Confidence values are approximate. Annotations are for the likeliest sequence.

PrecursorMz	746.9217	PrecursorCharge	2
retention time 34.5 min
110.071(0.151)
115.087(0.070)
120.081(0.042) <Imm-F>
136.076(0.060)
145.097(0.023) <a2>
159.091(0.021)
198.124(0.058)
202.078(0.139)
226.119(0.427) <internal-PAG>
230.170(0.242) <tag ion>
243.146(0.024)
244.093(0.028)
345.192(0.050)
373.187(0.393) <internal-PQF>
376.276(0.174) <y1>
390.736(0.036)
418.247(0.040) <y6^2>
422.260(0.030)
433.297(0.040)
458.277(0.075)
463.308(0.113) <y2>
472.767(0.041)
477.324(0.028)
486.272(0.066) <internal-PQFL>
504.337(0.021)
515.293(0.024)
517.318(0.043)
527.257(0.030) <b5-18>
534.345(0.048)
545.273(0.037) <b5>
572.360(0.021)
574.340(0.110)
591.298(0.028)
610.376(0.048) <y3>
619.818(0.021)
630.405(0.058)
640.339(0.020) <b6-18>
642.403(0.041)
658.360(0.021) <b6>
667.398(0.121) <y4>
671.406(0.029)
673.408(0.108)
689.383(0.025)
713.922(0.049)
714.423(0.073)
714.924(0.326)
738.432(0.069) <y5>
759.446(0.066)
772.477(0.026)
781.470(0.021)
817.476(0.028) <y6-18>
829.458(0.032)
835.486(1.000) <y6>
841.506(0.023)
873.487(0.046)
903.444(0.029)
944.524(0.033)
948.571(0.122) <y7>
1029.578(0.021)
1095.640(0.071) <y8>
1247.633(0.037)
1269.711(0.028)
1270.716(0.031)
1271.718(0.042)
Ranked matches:
#1 TAPQFLPAGFSK[+229.1629] (0.99)
Monoisotopic mass: 1491.8289 Da
Bond coverage: 8 of 11

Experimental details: Sampled organism(s): Chryseobacterium sp. P567. Conditions of this sample: strain: WX1; material: cells; time: 24 h; medium: doxycycline degradation medium. The digesting enzyme was trypsin. Measured on Orbitrap Exploris 480 (HCD).